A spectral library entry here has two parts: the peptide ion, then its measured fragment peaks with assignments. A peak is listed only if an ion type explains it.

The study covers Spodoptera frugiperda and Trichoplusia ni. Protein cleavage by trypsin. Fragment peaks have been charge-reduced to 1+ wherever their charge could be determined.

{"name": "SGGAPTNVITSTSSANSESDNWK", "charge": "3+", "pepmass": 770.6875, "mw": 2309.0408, "masses": [129.066, 129.102, 130.086, 145.060, 147.112, 159.090, 171.077, 171.112, 189.085, 199.107, 202.082, 245.123, 273.119, 313.149, 333.192, 412.219, 447.234, 525.302, 562.262, 649.292, 667.302, 684.326, 748.820, 778.335, 780.400, 797.417, 865.368, 898.464, 962.384, 979.415, 1050.440, 1120.452, 1137.496, 1224.515, 1513.623], "heights": [812, 676, 1035, 738, 3023, 591, 1787, 503, 586, 847, 9999, 2490, 3302, 1189, 997, 5076, 2220, 1721, 1898, 5526, 2367, 3455, 1133, 2451, 773, 1032, 7095, 985, 2761, 8664, 2713, 1235, 6536, 3529, 1952], "ion": ["internal GA", "y1-H2O", "y1-NH3", "b2", "y1", "immonium W", "internal TS-H2O", "internal PT-CO", "internal TS", "internal PT", "b3", "a4", "b4", "internal PTN", "y2", "internal PTNV", "y3", "internal PTNVI", "y4", "y5", "b8-NH3", "b8", "y14-NH3^2", "y6", "b9-NH3", "b9", "y7", "b10", "y8-NH3", "y8", "y9", "y10-NH3", "y10", "y11", "y14"]}
How sure: firm

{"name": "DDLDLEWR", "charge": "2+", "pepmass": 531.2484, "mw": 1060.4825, "masses": [158.093, 159.091, 175.119, 201.123, 203.066, 229.119, 231.060, 361.200, 490.244, 603.320, 718.352, 831.443], "heights": [336, 558, 1921, 2425, 1613, 744, 2264, 3559, 1688, 5434, 9999, 4550], "ion": ["y1-NH3", "immonium W", "y1", "internal DL-CO", "a2", "internal DL", "b2", "y2", "y3", "y4", "y5", "y6"]}
How sure: firm

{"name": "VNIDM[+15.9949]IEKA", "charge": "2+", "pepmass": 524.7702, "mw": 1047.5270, "masses": [197.093, 200.139, 214.118, 218.150, 347.193, 376.155, 460.280, 505.200, 607.313, 722.339, 771.428, 835.423, 885.473, 949.465], "heights": [1567, 2101, 9194, 5535, 1442, 1637, 1539, 1572, 1504, 9551, 1623, 9999, 1767, 9786], "ion": ["b2-NH3", "y2-H2O", "b2", "y2", "y3", "internal IDM[+15.9949]", "y4", "internal DM[+15.9949]IE", "y5", "y6", "y7-CH4SO", "y7", "y8-CH4SO", "y8"]}
How sure: firm